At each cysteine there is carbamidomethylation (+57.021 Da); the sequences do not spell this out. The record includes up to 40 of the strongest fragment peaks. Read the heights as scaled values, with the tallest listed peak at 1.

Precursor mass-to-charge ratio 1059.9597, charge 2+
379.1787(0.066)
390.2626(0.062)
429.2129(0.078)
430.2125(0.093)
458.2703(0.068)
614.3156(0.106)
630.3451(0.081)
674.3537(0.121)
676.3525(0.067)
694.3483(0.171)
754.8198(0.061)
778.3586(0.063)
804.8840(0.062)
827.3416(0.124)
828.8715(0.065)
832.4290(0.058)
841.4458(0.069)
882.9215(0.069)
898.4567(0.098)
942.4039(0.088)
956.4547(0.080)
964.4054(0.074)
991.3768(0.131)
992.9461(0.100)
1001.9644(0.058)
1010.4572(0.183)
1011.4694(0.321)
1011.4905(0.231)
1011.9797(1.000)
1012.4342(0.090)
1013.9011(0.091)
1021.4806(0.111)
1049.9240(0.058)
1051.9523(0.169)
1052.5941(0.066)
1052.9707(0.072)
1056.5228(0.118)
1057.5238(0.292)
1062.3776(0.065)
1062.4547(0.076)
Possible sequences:
- KEIQNGNLHES[Phospho]DSESVPR 60%
Measured neutral mass: 2117.905 Da
Annotated peaks: 458.2703 -> y4; 674.3537 -> y6; 964.4054 -> b17-NH3(2+)

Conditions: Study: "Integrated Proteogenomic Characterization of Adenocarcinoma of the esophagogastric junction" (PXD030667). Source species: Homo sapiens. Protease used: trypsin. Mass spectrometer used: autoflex.